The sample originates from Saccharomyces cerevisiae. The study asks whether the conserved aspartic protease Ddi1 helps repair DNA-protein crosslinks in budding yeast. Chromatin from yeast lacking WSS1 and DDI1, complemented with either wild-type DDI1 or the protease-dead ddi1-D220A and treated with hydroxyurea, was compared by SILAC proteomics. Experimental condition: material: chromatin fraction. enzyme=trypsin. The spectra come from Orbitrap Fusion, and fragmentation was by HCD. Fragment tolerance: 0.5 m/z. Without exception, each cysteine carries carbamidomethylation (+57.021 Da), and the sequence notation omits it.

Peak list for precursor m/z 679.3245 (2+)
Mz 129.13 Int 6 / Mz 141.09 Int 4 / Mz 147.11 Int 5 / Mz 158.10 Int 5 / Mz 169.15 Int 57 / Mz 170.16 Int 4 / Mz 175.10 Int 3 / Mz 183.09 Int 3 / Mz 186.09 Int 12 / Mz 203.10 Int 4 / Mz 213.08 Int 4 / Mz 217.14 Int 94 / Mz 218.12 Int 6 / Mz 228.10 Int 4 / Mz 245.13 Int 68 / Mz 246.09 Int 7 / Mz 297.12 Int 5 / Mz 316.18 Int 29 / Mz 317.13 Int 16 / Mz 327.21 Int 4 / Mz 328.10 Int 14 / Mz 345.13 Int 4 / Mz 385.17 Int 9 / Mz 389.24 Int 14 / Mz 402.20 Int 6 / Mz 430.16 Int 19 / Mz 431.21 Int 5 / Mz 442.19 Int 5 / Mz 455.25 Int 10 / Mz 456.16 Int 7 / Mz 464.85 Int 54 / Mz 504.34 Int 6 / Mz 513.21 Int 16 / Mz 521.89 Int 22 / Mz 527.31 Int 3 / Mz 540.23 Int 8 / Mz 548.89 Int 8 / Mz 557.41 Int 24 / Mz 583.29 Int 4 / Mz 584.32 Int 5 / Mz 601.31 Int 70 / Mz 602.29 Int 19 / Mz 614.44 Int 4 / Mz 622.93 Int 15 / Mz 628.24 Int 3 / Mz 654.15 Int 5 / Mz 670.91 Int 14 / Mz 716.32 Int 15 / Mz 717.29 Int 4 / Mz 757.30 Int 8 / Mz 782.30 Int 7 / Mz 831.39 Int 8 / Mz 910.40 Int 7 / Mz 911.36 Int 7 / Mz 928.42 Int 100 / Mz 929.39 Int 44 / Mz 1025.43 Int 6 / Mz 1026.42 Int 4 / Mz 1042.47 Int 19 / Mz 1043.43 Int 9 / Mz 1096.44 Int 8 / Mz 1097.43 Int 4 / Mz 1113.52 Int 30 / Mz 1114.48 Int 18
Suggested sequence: LMANPDDPDNKK (confident)
PTMs: none | Elemental formula: C56H92N16O21S | Calculated monoisotopic mass: 1356.6344 Da | Error: +0.1 ppm | Matched intensity: 74% | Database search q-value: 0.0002 | From protein: DNA damage-inducible protein 1 (DDI1, P40087) | Precursor neutral mass: 1356.634 Da
Explained peaks: y1+ 147.11 | y3+ 389.24 | y4+ 504.34 | y5+ 601.31 | y6+ 716.32 | y7+ 831.39 | y8+ 928.42 | y8++ 464.85 | y9+ 1042.47 | y9++ 521.89 | y10+ 1113.52 | y10++ 557.41 | y11++ 622.93 | b2+ 245.13 | b3+ 316.18 | b4+ 430.16 | b5+ 527.31 | b7+ 757.30 | y1-H2O+ 129.13 | y5-H2O+ 583.29 | y5-NH3+ 584.32 | y8-H2O+ 910.40 | y9-NH3+ 1025.43 | y10-NH3+ 1096.44 | b2-NH3+ 228.10 | a2+ 217.14 | a4+ 402.20 | b4+ 13C 431.21 | y5+ 13C 602.29 | y6+ 13C 717.29 | y8+ 13C 929.39 | y9-NH3+ 13C 1026.42 | y9+ 13C 1043.43 | y10-NH3+ 13C 1097.43 | y10+ 13C 1114.48